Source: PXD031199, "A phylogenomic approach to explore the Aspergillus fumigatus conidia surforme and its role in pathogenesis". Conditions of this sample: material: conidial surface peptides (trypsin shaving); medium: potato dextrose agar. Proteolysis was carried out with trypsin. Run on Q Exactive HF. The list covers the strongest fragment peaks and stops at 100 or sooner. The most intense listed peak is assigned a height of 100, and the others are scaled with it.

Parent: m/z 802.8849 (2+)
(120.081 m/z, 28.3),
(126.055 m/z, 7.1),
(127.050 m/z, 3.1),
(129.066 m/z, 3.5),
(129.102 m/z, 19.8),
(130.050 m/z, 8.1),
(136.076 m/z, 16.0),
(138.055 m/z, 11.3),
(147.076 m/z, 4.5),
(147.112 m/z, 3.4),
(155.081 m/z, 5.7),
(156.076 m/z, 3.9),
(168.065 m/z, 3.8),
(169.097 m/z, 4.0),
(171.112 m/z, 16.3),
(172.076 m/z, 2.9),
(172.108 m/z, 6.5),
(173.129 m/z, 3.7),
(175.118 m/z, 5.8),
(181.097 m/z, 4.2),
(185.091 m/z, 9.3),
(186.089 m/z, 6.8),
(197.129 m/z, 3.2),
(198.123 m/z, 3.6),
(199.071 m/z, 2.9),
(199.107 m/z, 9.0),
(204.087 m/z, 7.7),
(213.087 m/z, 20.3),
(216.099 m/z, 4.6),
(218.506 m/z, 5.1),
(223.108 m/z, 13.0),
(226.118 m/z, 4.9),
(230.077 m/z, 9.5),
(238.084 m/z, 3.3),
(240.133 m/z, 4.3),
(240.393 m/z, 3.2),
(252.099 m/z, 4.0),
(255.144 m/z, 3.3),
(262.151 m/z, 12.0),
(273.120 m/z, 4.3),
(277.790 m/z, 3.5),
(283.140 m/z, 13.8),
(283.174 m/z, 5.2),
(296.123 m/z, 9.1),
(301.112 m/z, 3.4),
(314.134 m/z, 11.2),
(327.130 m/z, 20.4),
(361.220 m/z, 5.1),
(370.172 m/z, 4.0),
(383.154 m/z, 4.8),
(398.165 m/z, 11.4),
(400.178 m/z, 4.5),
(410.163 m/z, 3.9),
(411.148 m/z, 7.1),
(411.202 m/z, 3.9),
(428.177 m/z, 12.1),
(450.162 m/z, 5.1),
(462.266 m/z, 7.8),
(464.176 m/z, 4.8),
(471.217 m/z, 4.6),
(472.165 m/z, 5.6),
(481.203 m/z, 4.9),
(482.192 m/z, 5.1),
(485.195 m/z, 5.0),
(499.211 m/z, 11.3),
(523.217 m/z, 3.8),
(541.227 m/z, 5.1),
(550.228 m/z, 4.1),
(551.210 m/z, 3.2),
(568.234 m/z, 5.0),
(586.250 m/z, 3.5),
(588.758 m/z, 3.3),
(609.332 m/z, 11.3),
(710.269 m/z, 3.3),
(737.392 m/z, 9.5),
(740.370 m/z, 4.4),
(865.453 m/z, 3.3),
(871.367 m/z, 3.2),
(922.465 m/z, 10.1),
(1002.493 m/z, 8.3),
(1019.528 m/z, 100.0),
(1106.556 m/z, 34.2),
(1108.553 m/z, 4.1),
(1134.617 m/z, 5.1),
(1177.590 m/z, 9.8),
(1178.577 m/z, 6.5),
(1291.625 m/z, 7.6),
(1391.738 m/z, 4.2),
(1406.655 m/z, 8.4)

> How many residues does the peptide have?
15 residues long.

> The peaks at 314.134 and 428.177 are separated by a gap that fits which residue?
Here the gap is 114.043, a match for asparagine (N) with its residue mass of 114.043.

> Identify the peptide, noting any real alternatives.
TPDNASPGQQFTVSR [confident]

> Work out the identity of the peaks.
120.08 F immonium; 155.08 PG internal; 171.11 a(2); 175.12 y(1); 181.10 b(2)-H2O; 185.09 SP internal; 186.09 NA internal; 199.11 b(2); 213.09 PD internal; 230.08 DN internal; 262.15 y(2); 273.12 NAS internal; 283.14 PGQ internal; 296.12 b(3)-H2O; 301.11 DNA internal; 314.13 b(3); 327.13 PDN internal; 361.22 y(3); 370.17 NASP internal; 398.17 PDNA internal; 400.18 a(4); 410.16 b(4)-H2O; 411.15 b(4)-NH3; 428.18 b(4); 462.27 y(4); 471.22 a(5); 481.20 b(5)-H2O; 482.19 b(5)-NH3; 485.20 PDNAS internal; 499.21 b(5); 568.23 b(6)-H2O; 586.25 b(6); 609.33 y(5); 737.39 y(6); 865.45 y(7); 922.47 y(8); 1002.49 y(9)-NH3; 1019.53 y(9); 1106.56 y(10); 1177.59 y(11); 1291.63 y(12); 1406.66 y(13)

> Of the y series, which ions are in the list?
y1, y2, y3, y4, y5, y6, y7, y8, y9, y10, y11, y12 and y13.

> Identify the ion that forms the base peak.
The m/z 1019.528 peak is y(9), meaning the last 9 residues (PGQQFTVSR), charge 1+.

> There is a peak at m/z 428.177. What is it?
The ion at m/z 428.177 is b(4), corresponding to the first 4 residues (TPDN), charge 1+.